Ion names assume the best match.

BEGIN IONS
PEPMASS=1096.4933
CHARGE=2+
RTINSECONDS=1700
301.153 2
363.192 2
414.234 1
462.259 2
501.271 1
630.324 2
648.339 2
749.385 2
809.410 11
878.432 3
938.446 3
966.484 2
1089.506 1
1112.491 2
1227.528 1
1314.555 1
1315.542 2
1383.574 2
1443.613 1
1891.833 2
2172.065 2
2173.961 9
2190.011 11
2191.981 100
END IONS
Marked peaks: y10 = 1227.53 | y11 +S = 1314.56 | y12 +E = 1443.61 | y16 = 1891.83 | b3 +SNV = 301.15 | b4 +I = 414.23 | b5 +S = 501.27 | b6 +F = 648.34 | b7 +T = 749.39 | b8 +E = 878.43 | b6-H2O = 630.32 | parent = 2191.98
Potential peptides:
1. SNVISFTESTC(cam)DPSYVETR 0.90
Modifications: carbamidomethylation on C11 | Matched intensity: 71% | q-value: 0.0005 | Residues whose order the peaks leave open: S1-V3, T10-R19

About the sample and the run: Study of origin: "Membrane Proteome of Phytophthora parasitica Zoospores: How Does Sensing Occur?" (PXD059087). The sample was taken from Phytophthora nicotianae. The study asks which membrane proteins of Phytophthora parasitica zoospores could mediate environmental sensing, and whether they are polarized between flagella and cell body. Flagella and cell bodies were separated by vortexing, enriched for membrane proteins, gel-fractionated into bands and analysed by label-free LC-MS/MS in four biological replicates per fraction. The sample: material: zoospore flagella membrane fraction; time: zoospore stage; medium: V8 liquid medium, then 2% water agar for 7 days, zoospores released in water; extract: membrane-enriched (Mem-PER), SDS-PAGE gel band in-gel tryptic digest. Digested with trypsin. Instrument used: timsTOF Pro.